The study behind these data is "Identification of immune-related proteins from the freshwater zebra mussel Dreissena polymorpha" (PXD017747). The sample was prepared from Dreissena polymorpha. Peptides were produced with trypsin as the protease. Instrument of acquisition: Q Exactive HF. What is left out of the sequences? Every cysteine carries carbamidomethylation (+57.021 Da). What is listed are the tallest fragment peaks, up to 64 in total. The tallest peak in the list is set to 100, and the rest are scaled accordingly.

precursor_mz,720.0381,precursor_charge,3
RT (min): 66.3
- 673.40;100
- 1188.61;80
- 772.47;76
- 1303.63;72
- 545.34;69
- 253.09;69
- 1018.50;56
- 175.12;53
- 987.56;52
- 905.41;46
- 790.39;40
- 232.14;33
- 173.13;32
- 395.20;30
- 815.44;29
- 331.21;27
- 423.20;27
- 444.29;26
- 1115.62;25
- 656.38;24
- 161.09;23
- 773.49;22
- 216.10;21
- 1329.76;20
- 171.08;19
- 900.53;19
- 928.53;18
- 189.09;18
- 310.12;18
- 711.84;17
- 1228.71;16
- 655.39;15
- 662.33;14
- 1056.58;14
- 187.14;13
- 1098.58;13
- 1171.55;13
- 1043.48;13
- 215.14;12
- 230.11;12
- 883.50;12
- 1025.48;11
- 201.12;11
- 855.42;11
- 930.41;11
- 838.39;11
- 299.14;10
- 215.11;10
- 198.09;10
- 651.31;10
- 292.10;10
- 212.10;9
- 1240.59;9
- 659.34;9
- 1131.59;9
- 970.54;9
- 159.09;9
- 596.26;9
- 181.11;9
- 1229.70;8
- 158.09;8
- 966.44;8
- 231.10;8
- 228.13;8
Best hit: unknown
Measured neutral mass: 2157.092 Da